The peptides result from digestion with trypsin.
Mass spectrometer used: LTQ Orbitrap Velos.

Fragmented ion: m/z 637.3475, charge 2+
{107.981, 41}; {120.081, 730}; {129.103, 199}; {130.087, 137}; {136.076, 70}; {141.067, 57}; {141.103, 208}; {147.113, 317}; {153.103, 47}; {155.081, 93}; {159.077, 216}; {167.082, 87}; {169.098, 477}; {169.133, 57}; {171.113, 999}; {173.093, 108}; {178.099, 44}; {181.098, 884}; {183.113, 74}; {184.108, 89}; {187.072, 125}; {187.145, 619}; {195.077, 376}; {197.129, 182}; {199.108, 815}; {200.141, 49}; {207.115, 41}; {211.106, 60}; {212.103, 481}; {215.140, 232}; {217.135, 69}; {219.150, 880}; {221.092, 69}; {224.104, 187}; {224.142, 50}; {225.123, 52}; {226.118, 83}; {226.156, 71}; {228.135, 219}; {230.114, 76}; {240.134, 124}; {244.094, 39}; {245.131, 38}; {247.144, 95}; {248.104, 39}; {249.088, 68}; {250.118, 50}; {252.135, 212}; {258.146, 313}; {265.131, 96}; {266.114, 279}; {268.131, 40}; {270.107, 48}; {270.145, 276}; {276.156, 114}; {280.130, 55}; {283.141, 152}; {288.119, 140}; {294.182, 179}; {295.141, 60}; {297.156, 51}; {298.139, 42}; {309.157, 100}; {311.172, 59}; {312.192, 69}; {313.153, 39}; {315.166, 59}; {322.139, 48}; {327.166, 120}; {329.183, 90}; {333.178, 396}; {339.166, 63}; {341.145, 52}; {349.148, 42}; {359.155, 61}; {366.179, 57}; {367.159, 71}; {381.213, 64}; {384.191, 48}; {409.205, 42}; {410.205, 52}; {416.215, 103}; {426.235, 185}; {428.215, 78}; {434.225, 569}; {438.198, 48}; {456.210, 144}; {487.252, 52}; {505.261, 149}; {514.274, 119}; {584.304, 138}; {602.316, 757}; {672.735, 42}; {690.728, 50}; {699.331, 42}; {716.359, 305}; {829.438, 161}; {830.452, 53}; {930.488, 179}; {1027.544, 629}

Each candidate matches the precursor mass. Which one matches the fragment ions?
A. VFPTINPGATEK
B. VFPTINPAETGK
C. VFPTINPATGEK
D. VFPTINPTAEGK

Candidate C: VFPTINPATGEK. Ion types: b and y; matched: 10 for A, 10 for B, 12 for C and 10 for D.

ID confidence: 0.99
Matched peaks: 147.113 -> y1+; 276.156 -> y2+; 333.178 -> y3+; 434.225 -> y4+; 505.261 -> y5+; 602.316 -> y6+; 716.359 -> y7+; 829.438 -> y8+; 930.488 -> y9+; 1027.544 -> y10+; 514.274 -> y10++; 247.144 -> b2+; 129.103 -> y1-H2O+; 130.087 -> y1-NH3+; 258.146 -> y2-H2O+; 315.166 -> y3-H2O+; 416.215 -> y4-H2O+; 487.252 -> y5-H2O+; 584.304 -> y6-H2O+; 699.331 -> y7-NH3+; 219.150 -> a2+; 212.103 -> internal-ATG-H2O; 230.114 -> internal-ATG; 252.135 -> internal-PAT-H2O; 270.107 -> internal-TGE-H2O; 270.145 -> internal-PAT; 283.141 -> internal-NPA; 288.119 -> internal-TGE; 294.182 -> internal-PTI-H2O; 311.172 -> internal-TIN-H2O; 312.192 -> internal-PTI; 327.166 -> internal-PATG; 329.183 -> internal-TIN; 359.155 -> internal-ATGE; 384.191 -> internal-NPAT; 426.235 -> internal-PTIN; 456.210 -> internal-PATGE; 120.081 -> imm. F